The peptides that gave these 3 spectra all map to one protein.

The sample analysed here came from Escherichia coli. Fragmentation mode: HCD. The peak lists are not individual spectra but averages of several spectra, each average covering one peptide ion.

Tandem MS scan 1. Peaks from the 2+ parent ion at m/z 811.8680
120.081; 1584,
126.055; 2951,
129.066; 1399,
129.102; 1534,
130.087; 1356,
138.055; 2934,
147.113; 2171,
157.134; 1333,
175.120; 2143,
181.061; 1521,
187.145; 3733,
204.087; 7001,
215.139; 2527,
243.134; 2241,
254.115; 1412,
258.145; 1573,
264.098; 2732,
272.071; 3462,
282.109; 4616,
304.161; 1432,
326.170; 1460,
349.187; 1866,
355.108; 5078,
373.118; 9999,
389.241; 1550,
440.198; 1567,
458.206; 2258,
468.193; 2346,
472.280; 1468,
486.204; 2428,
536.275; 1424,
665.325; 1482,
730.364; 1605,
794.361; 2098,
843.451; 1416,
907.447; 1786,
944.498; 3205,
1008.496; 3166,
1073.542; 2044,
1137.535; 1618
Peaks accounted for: 147.11 -> y_1+ +K, 389.24 -> y_3+ +LE, 536.28 -> y_4+ +M(ox), 665.33 -> y_5+ +E, 794.36 -> y_6+ +E, 907.45 -> y_7+ +L, 1008.50 -> y_8+ +T, 1137.54 -> y_9+ +E, 272.07 -> b_2+ +E(pyro)C(cam), 373.12 -> b_3+ +T, 486.20 -> b_4+ +L, 129.10 -> y_1-H2O+, 130.09 -> y_1-NH3+, 258.15 -> y_2-H2O+, 472.28 -> y_4-CH4SO+, 730.36 -> y_6-CH4SO+, 843.45 -> y_7-CH4SO+, 944.50 -> y_8-CH4SO+, 1073.54 -> y_9-CH4SO+, 355.11 -> b_3-H2O+, 468.19 -> b_4-H2O+, 458.21 -> a_4+, 187.15 -> TL-CO internal, 215.14 -> TL internal, 243.13 -> LE internal
Leading candidate: E(pyro)C(cam)TLETLEEM(ox)LEK
Match confidence: 0.99

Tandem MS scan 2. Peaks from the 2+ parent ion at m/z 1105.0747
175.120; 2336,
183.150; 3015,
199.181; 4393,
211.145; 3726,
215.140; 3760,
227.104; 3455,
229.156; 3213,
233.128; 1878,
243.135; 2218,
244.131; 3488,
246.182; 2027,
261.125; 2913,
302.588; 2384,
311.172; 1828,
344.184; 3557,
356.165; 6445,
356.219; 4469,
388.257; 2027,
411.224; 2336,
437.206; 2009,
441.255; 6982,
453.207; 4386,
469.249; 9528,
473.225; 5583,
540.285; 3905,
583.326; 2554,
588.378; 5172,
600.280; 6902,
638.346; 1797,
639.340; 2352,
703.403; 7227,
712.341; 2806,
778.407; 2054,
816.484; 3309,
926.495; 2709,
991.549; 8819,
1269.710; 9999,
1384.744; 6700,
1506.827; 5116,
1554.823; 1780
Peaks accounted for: 246.18 -> y_2+ +VK, 388.26 -> y_4+ +AA, 588.38 -> y_6+ +SL, 703.40 -> y_7+ +N(deam), 816.48 -> y_8+ +L, 1269.71 -> y_12+, 1384.74 -> y_13+ +D, 1554.82 -> y_15+ +GI, 356.17 -> b_3+ +E(pyro)ML, 469.25 -> b_4+ +I, 540.29 -> b_5+ +A, 712.34 -> b_7+ +DG, 229.16 -> y_2-NH3+, 441.26 -> a_4+, 356.22 -> ELL internal
Leading candidate: E(pyro)MLIADGIDPNELLN(deam)SLAAVK
Match confidence: 0.99

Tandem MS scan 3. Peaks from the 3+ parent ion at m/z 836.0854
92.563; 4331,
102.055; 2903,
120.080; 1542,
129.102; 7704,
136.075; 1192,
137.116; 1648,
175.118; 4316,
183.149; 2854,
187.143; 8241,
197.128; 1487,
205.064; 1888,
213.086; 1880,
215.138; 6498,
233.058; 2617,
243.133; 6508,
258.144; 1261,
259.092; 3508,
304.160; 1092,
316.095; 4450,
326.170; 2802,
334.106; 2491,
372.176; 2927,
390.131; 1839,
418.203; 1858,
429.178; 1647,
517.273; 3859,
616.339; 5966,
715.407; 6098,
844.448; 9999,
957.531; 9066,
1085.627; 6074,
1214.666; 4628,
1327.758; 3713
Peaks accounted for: 175.12 -> y_1+ +R, 304.16 -> y_2+ +E, 418.20 -> y_3+ +N, 517.27 -> y_4+ +V, 616.34 -> y_5+ +V, 715.41 -> y_6+ +V, 844.45 -> y_7+ +E, 957.53 -> y_8+ +L, 1085.63 -> y_9+ +K, 1214.67 -> y_10+ +E, 1327.76 -> y_11+ +L, 233.06 -> b_2+ +EC, 334.11 -> b_3+ +T, 316.10 -> b_3-H2O+, 429.18 -> b_4-H2O+, 102.06 -> a_1+, 205.06 -> a_2+, 187.14 -> TL-CO internal, 197.13 -> TL-H2O internal, 215.14 -> TL internal, 243.13 -> LE internal, 258.14 -> EK internal, 259.09 -> EE internal, 372.18 -> LEE internal, 390.13 -> EEM internal
Leading candidate: ECTLETLEEMLEKLEVVVNER
Match confidence: 0.99

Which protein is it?
DNA-binding protein H-NS (hns, P0ACF8).

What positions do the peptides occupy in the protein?
ECTLETLEEMLEK (20-32), ECTLETLEEMLEKLEVVVNER (20-40), EMLIADGIDPNELLNSLAAVK (63-83).

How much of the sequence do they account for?
They cover 42 of 137 residues (31%).